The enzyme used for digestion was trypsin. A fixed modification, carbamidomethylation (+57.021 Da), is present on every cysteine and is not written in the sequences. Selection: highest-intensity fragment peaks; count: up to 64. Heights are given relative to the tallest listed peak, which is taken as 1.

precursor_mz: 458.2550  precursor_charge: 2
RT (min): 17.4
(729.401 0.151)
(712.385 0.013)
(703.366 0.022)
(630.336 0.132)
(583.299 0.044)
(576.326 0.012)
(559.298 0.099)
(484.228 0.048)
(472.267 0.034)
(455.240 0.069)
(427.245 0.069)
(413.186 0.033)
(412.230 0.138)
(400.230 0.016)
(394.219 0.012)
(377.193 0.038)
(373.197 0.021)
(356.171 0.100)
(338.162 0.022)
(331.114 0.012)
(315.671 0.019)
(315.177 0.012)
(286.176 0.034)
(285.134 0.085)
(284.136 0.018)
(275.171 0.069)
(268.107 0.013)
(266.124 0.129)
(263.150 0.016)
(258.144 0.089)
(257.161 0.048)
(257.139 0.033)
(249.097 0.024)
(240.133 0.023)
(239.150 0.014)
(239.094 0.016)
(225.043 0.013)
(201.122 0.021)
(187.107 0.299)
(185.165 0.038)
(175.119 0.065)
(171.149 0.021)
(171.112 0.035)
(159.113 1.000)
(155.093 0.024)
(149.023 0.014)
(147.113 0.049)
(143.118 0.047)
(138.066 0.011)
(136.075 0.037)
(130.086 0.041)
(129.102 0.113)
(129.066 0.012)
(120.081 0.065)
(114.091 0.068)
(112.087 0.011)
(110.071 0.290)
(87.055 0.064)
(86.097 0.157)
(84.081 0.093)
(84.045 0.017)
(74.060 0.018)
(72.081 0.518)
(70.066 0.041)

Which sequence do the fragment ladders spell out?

Precursor m/z 458.2550, charge 2+, neutral mass 914.495 Da.

y ions read from the C-terminal end; the starting point is water plus a proton (19.018):
y1 147.113: +128.095 = K
y2 275.171: +128.058 = Q
y3 412.230: +137.059 = H
y4 559.298: +147.068 = F
y5 630.336: +71.038 = A
y6 729.401: +99.065 = V
From: last y ion; to: whole peptide (MH+); difference: 186.10 = a gap consistent with S + V

The b ions, taken from the N-terminus, build up from a proton (1.007):
b2 187.107: +186.100 = a gap consistent with S + V
b3 286.176: +99.069 = V

Reading, N- to C-terminus: [gap 186.100]VAFHQK (unresolved stretches are given as masses).

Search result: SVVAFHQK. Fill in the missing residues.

The gap of 186.100 is SV, calculated 186.100.
Total: 914.497 Da calculated, 914.495 Da from the precursor.

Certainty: 0.99
Interpreted peaks: 147.113 y1; 275.171 y2; 412.230 y3; 559.298 y4; 630.336 y5; 315.671 y5²⁺; 729.401 y6; 187.107 b2; 286.176 b3; 129.102 y1-H2O; 130.086 y1-NH3; 257.161 y2-H2O; 258.144 y2-NH3; 394.219 y3-H2O; 159.113 a2; 143.118 int. VA-CO; 171.112 int. VA; 257.139 int. FH-CO; 266.124 int. HQ; 285.134 int. FH; 356.171 int. AFH; 455.240 int. VAFH; 484.228 int. AFHQ; 72.081 immonium V; 84.045 immonium Q-NH3; 84.081 immonium K-NH3; 110.071 immonium H; 120.081 immonium F